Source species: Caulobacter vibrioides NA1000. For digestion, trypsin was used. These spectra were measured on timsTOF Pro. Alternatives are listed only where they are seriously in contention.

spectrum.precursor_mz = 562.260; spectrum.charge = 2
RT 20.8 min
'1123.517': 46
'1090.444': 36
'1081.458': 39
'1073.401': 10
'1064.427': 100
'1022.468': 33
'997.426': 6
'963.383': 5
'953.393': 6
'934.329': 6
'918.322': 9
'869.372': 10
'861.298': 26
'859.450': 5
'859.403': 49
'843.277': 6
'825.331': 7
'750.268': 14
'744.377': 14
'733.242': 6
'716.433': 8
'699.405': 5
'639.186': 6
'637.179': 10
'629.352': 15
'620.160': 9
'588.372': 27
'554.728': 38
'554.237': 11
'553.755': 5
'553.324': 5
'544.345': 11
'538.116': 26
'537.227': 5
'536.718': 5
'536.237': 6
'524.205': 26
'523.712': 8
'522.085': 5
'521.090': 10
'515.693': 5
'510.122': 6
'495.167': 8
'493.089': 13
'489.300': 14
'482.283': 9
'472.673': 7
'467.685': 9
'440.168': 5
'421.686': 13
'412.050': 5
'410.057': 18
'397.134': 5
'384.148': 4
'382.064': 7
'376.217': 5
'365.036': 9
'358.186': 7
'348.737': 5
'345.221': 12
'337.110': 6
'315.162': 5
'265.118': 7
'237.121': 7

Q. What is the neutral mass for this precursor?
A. 1122.505 Da, i.e. (m/z − 1.00728) × 2.

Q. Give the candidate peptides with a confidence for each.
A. TYDDFHAVR (confidence 99%)

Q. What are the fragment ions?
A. a2 (237.121), b2 (265.118), y3 (345.221), y4 (482.283), b4 (495.167), y5 (629.352), y6 (744.377), y7 (859.403), y8 (1022.468), p (1123.517)

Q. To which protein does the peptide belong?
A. ABC transporter ATP-binding protein (CCNA_03408, A0A0H3CC83), residues 13 to 21.

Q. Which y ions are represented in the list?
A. y3, y4, y5, y6, y7 and y8.

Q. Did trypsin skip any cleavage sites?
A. No, none.